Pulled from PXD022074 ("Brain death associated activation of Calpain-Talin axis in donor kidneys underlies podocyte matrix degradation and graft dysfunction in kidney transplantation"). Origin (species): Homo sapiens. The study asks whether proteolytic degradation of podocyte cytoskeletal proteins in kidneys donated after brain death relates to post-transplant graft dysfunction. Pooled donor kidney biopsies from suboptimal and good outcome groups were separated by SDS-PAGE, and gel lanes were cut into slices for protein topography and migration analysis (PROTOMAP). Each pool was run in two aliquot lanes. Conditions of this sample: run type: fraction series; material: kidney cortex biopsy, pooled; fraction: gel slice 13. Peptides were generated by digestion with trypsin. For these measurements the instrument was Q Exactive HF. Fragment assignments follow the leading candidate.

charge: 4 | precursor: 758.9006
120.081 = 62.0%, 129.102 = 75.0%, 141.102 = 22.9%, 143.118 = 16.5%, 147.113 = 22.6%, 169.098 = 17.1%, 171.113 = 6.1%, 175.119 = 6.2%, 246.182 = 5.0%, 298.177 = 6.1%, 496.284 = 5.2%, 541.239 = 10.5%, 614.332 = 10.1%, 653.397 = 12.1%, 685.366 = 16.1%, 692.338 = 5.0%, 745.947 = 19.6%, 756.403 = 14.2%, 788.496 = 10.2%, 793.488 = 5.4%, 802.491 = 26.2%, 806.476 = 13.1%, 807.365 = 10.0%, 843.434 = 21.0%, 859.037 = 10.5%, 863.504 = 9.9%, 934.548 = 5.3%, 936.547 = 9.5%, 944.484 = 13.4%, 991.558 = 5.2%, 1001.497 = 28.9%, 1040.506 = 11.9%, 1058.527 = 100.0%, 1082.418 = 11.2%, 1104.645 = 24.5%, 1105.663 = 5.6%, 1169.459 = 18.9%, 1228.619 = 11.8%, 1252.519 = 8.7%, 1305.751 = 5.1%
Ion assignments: 147.113 -> y1 +K; 246.182 -> y2 +V; 692.338 -> y6; 807.365 -> y7 +D; 1082.418 -> y9 +DC[+57.0215]; 1169.459 -> y10 +S; 171.113 -> b2 +GI; 745.947 -> b15++; 802.491 -> b16++ +I; 859.037 -> b17++ +I; 129.102 -> y1-H2O; 1252.519 -> y11-CH4SO; 141.102 -> b3-H2O++; 934.548 -> b9-NH3; 793.488 -> b16-H2O++; 143.118 -> a2; 298.177 -> internal PVT; 120.081 -> F immonium
Interpretation: GIKPVTLELGGKSPLIIFSDC[+57.0215]DM[+15.9949]NNAVK
Estimated probability: 90%
Chemical formula: C133H222N34O42S2 | Calculated mass: 3031.5722 Da | Mass error: +0.4 ppm | Share of listed intensity explained: 48% | Bonds covered: 10 of 27